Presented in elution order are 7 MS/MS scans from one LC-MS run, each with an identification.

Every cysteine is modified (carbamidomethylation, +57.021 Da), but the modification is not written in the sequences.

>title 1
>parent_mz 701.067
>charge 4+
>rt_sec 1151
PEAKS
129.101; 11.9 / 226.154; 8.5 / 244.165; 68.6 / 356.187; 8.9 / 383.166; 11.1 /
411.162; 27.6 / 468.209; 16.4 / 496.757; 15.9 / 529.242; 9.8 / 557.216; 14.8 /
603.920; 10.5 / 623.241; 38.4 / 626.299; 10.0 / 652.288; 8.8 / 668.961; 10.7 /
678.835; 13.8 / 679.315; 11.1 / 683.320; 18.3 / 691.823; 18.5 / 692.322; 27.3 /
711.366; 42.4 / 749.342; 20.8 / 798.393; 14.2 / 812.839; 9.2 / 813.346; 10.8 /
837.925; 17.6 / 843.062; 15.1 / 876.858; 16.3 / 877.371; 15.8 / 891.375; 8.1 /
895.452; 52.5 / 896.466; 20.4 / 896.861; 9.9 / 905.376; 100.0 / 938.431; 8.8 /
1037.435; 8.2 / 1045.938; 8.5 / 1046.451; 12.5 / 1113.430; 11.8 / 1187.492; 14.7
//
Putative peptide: SEGHPDPPTESRSCSQGPPSPASPDPK [probable, 90%]
Calculated monoisotopic mass: 2800.2359 Da
Explained intensity: 63%
Peak labels: 905.376 b17++ | 244.165 y2+ | 895.452 y9+ | 711.366 y7+ | 623.241 b6+ | 411.162 b4+ | 468.209 internal PASPD | 876.858 b16++ | 496.757 y10++ | 798.393 y8+ | 129.101 y1-H2O+ | 383.166 a4+ | 813.346 b15++ 13C | 603.920 b17+++ | 896.861 b17-NH3++ | 812.839 b15++ | 356.187 y7++ | 1045.938 b20++ | 226.154 y2-H2O+ | 1037.435 b20-NH3++

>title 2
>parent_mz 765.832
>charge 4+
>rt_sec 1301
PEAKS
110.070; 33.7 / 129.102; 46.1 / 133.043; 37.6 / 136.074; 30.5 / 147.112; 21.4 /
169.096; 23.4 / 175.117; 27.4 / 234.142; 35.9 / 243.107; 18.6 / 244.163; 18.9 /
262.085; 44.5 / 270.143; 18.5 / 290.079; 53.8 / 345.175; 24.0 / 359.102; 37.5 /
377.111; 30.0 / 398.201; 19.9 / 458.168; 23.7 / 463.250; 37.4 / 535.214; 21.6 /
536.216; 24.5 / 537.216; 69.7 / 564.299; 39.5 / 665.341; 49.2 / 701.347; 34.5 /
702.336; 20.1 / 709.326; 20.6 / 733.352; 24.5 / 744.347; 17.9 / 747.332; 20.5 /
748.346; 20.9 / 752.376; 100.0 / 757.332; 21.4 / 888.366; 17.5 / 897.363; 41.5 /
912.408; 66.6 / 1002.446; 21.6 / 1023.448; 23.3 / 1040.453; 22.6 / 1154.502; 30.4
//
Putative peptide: CESVDECKVHTGGYNGLNQCSTTTQSK [probable, 90%]
Calculated monoisotopic mass: 3059.3019 Da
Explained intensity: 67%
Peak labels: 752.376 y7+ | 912.408 y8+ | 290.079 b2+ | 665.341 y6+ | 129.102 y1-H2O+ | 262.085 a2+ | 897.363 b16++ | 564.299 y5+ | 133.043 a1+ | 359.102 b3-H2O+ | 463.250 y4+ | 234.142 y2+ | 110.070 imm(H) | 136.074 imm(Y) | 1154.502 y10+ | 377.111 b3+ | 345.175 y3-NH3+ | 458.168 b4-H2O+ | 1023.448 y9-NH3+ | 1040.453 y9+ | 147.112 y1+ | 243.107 internal NQ | 888.366 b16-H2O++

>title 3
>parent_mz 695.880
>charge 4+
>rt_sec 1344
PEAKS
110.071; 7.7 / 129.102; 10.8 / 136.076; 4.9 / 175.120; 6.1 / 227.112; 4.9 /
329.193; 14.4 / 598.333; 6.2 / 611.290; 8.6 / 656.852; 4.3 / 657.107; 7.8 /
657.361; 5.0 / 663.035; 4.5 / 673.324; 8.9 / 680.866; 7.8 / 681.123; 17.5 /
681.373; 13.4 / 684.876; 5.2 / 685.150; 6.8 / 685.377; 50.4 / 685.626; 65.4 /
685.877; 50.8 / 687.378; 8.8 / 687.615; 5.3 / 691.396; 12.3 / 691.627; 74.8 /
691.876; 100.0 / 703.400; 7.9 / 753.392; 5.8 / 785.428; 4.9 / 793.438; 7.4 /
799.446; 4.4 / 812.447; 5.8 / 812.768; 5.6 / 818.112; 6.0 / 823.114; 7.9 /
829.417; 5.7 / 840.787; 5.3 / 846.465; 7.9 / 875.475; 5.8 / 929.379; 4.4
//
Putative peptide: SRAAGTEVGLPRPAPSARPRPPTEGPR [probable, 90%]
Calculated monoisotopic mass: 2779.4954 Da
Explained intensity: 43%
Peak labels: 691.876 precursor-NH3++++ 13C | 691.627 precursor-NH3++++ | 329.193 y3+ | 673.324 b7+ | 703.400 y20+++ | 846.465 y25+++ | 793.438 y15++ | 598.333 b12++ | 175.120 y1+ | 818.112 b24+++ | 753.392 y7+ | 829.417 b9+ | 227.112 b2-NH3+

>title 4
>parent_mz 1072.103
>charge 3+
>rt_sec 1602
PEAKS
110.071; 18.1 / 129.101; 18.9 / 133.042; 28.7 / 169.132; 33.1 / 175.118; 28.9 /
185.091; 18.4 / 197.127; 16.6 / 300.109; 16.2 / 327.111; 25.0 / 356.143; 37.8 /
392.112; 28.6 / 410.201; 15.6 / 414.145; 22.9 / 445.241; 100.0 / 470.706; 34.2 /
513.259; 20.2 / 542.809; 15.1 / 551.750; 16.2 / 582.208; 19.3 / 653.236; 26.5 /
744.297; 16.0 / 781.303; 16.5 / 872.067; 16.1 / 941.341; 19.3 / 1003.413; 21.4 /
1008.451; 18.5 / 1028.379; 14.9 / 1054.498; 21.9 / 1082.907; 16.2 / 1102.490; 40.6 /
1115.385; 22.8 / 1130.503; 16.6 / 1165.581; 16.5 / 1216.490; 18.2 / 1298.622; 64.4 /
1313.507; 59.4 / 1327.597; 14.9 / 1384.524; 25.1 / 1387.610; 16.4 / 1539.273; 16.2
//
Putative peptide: PVCRPTCCVPVPSCCAPTSSCQASCCR [probable, 90%]
Calculated monoisotopic mass: 3213.2833 Da
Explained intensity: 38%
Peak labels: 1313.507 y11+ | 1102.490 a9+ | 169.132 a2+ | 175.118 y1+ | 133.042 imm(C(cam)) | 653.236 y5+ | 1384.524 y12+ | 1115.385 y9+ | 513.259 b4+ | 941.341 y7+ | 582.208 y4+ | 1130.503 b9+ | 197.127 b2+ | 781.303 y6+ | 1028.379 y8+

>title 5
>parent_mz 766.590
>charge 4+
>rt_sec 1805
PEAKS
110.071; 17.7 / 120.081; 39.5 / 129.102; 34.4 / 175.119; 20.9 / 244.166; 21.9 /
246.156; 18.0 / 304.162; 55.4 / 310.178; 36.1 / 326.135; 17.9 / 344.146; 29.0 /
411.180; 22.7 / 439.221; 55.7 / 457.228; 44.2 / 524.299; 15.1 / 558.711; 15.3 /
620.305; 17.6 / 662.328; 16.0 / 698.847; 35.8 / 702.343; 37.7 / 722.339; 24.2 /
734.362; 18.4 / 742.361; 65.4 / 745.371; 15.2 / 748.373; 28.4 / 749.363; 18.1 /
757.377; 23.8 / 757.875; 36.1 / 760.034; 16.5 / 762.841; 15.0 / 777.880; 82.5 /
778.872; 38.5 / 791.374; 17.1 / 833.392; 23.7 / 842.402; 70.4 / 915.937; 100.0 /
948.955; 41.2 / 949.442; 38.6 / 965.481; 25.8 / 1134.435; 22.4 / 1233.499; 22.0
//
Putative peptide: EAYHEGECSAVFEASGTTTQAYRVDER [probable, 90%]
Calculated monoisotopic mass: 3062.3312 Da
Explained intensity: 47%
Peak labels: 915.937 y16++ | 777.880 y14++ | 842.402 y15++ | 742.361 y13++ | 304.162 y2+ | 120.081 imm(F) | 698.847 y12++ | 344.146 b6++ | 965.481 y17++ | 833.392 y15-H2O++ | 1233.499 b11+ | 175.119 y1+ | 110.071 imm(H) | 558.711 b10-H2O++

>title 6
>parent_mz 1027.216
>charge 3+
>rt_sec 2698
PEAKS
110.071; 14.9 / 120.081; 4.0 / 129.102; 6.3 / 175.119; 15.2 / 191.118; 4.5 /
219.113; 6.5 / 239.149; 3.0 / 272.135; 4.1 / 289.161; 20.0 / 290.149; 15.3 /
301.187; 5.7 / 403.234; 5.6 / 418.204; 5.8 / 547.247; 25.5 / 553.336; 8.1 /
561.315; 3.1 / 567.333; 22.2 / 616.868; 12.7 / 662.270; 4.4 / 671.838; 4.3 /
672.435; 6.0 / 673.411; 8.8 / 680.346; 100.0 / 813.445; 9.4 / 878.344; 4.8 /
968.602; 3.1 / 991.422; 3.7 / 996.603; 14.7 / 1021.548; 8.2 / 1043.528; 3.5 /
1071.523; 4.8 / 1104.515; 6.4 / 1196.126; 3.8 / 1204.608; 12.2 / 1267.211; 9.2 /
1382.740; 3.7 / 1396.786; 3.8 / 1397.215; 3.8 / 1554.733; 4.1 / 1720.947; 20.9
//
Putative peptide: AFALLRPVGAHVLYPDVRLLSEDEENR [secure, 99%]
Calculated monoisotopic mass: 3078.6251 Da
Explained intensity: 85%
Peak labels: 680.346 y11++ | 547.247 y4+ | 567.333 b11++ | 1720.947 b16+ | 289.161 y2+ | 290.149 b3+ | 175.119 y1+ | 110.071 imm(H) | 996.603 b10+ | 616.868 b12++ | 1204.608 y21++ | 1267.211 b23++ | 673.411 b13++ | 1021.548 precursor-NH3+++ | 219.113 b2+ | 1104.515 y9+ | 418.204 y3+ | 403.234 b4+ | 878.344 y7+ | 191.118 a2+ | 662.270 y5+ | 671.838 y11-NH3++ | 272.135 b3-H2O+ | 1554.733 y13-NH3+ | 120.081 imm(F) | 991.422 y8+ | 561.315 internal PVGAHV | 968.602 a10+

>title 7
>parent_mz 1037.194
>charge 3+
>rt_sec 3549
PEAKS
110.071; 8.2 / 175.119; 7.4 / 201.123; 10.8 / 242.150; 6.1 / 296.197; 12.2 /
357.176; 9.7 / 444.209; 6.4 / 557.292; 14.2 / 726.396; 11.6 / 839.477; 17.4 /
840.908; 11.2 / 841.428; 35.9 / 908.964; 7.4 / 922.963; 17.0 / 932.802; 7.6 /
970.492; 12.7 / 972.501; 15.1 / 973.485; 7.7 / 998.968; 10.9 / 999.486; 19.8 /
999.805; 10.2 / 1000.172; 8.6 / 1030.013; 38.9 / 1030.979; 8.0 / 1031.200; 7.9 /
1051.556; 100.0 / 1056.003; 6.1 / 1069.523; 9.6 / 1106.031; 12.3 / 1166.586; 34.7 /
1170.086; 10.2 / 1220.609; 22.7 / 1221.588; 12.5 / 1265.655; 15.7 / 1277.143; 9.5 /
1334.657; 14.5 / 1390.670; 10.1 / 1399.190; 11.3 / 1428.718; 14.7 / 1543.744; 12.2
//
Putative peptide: LSIQDITKTLGQMHDYVDPDIFYAGIR [secure, 99%]
Calculated monoisotopic mass: 3108.5590 Da
Explained intensity: 81%
Peak labels: 1051.556 y9+ | 1030.013 b18++ | 841.428 b15++ | 1166.586 y10+ | 1220.609 y21++ | 839.477 y7+ | 922.963 b16++ | 1265.655 y11+ | 972.501 b17++ | 1428.718 y12+ | 1334.657 y23++ | 557.292 b5+ | 970.492 y25+++ | 1106.031 y19++ | 1543.744 y13+ | 296.197 b3-H2O+ | 726.396 y6+ | 840.908 y14++ | 998.968 y17++ | 201.123 b2+ | 1170.086 y20++ | 357.176 internal IQD | 1277.143 y22++ | 110.071 imm(H) | 1031.200 precursor-H2O+++ | 175.119 y1+ | 444.209 internal SIQD | 242.150 internal IQ

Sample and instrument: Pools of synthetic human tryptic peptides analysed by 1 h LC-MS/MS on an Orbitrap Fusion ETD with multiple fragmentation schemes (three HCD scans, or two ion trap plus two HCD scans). Conditions of this sample: run type: standard. Fragmentation method: HCD. Material: synthetic peptides.